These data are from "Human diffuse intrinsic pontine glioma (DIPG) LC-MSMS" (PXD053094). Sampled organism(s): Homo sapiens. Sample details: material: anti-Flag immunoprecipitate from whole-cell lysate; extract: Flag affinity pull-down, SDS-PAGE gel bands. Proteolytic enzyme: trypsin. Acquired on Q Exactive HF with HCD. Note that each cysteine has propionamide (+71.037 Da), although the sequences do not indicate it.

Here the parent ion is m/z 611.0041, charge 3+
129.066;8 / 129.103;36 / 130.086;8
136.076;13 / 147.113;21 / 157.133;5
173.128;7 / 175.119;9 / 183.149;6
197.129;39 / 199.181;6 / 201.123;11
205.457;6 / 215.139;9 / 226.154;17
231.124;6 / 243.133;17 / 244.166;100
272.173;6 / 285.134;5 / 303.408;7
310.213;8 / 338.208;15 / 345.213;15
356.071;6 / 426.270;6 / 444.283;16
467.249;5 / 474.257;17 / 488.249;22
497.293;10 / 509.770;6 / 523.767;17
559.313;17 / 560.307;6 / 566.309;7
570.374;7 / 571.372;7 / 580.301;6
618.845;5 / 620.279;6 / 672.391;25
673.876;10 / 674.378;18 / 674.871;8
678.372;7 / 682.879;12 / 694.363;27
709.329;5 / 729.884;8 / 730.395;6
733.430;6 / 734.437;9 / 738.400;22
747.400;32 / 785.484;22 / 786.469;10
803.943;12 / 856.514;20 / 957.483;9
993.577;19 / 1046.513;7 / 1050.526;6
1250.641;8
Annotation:
- 147.11: y1 +K
- 244.17: y2 +P
- 345.21: y3 +T
- 444.28: y4 +V
- 559.31: y5 +D
- 672.39: y6 +L
- 785.48: y7 +L
- 856.51: y8 +A
- 993.58: y9 +H
- 497.29: y9^2
- 618.85: y11^2 +DK
- 682.88: y12^2 +Q
- 747.40: y13^2 +E
- 803.94: y14^2 +I
- 338.21: b3 +[Gln->pyro-Glu]-QII
- 467.25: b4 +E
- 488.25: b8^2
- 1046.51: b9 +A
- 523.77: b9^2
- 580.30: b10^2 +L
- 694.36: b12^2 +LD
- 129.10: y1-H2O
- 130.09: y1-NH3
- 226.15: y2-H2O
- 426.27: y4-H2O
- 673.88: y12-H2O^2
- 674.38: y12-NH3^2
- 738.40: y13-H2O^2
- 957.48: b8-H2O
- 197.13: a2
- 310.21: a3
- 173.13: int VT-CO
- 201.12: int VT
- 215.14: int IE-CO
- 243.13: int IE
Possible identities:
1) [Gln->pyro-Glu]-QIIEQDKHALLDVTPK (confidence 99%)
Modified residues: cyclisation to pyroglutamate on the N-terminus; Chemical formula: C82H135N21O26; Calculated mass: 1829.9887 Da; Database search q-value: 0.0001; From protein: Tight junction protein 2 (TJP2, Q9UDY2); Taxon: Homo sapiens; Observed mass: 1829.990 Da